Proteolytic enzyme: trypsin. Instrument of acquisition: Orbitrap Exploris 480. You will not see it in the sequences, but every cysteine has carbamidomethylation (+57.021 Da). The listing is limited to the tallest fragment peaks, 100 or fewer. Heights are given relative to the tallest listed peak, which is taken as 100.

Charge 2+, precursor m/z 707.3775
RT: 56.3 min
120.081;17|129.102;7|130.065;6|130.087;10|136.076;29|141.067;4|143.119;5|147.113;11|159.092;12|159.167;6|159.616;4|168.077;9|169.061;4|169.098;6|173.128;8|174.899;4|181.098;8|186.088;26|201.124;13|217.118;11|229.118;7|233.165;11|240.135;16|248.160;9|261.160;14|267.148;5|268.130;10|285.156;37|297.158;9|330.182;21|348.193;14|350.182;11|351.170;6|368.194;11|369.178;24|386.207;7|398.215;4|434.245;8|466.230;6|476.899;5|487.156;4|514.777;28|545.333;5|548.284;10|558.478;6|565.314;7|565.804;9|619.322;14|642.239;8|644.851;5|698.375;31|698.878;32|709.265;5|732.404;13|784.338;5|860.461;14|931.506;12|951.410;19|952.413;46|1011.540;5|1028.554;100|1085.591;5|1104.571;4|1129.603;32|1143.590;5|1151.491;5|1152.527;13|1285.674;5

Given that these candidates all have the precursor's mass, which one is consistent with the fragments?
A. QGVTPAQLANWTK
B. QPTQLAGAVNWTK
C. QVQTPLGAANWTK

Option A, QGVTPAQLANWTK. Matches (b and y ions) = 16 for A, 5 for B and 7 for C.

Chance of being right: 99%
Fragment assignments: y(1) 147.113, y(2) 248.160, y(3) 434.245, y(4) 548.284, y(5) 619.322, y(6) 732.404, y(7) 860.461, y(8) 931.506, y(9) 1028.554, y(9)^2+ 514.777, y(10) 1129.603, y(10)^2+ 565.314, y(12) 1285.674, b(2) 186.088, b(3) 285.156, b(4) 386.207, y(1)-H2O 129.102, y(1)-NH3 130.087, y(9)-NH3 1011.540, b(2)-H2O 168.077, b(2)-NH3 169.061, b(3)-H2O 267.148, b(3)-NH3 268.130, b(4)-H2O 368.194, b(4)-NH3 369.178, b(5)-NH3 466.230, p-H2O^2+ 698.375, internal PA 169.098, internal VT-CO 173.128, internal VT 201.124, internal PAQ 297.158, imm W 159.092, p-H2O^2+ isotope 698.878